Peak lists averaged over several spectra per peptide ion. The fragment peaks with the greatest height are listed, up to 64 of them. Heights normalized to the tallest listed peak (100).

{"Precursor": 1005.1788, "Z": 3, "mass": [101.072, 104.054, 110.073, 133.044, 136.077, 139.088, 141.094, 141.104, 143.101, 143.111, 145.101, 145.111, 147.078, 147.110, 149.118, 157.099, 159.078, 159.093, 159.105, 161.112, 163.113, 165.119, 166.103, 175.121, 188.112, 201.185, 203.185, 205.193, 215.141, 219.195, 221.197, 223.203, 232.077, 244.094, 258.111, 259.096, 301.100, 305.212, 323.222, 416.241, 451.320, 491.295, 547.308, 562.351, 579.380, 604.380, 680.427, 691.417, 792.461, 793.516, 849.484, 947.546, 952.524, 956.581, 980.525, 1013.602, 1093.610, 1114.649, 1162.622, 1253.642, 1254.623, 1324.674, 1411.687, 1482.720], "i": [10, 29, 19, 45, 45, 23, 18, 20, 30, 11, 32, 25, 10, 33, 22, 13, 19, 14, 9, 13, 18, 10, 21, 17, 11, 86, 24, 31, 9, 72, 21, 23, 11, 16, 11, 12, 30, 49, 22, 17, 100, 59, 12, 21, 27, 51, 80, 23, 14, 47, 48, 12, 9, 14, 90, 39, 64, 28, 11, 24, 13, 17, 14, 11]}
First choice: [iTRAQ8plex]-WLSTGMLC[Carbamidomethyl]ASASSNETGYLTQK[iTRAQ8plex] (confidence 99%)
Modified residues: an iTRAQ 8-plex tag on the N-terminus, carbamidomethylation on C8 and an iTRAQ 8-plex tag on K22
Formula: C116[13C]14H209N33[15N]2O42S2
Calculated mass: 3012.5146 Da
Matched intensity: 56%
Order taken from the database: S10-E15
Explained peaks:
y1: 451.320
y2: 579.380
y3: 680.427
y4: 793.516
y5: 956.581
y6: 1013.602
y7: 1114.649
b1: 491.295
b2: 604.380
b3: 691.417
b4: 792.461
b5: 849.484
b6: 980.525
b7: 1093.610
b8: 1253.642
b9: 1324.674
y2-17: 562.351
a6: 952.524
internal-TG: 159.078
internal-LT: 215.141
internal-C[Carbamidomethyl]A: 232.077
internal-NE: 244.094
imm. Q: 101.072
imm. M: 104.054
imm. C(cam): 133.044
imm. Y: 136.077
imm. W: 159.093
tag ion: 305.212

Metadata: The origin of the sample is Escherichia coli. The method of fragmentation was HCD.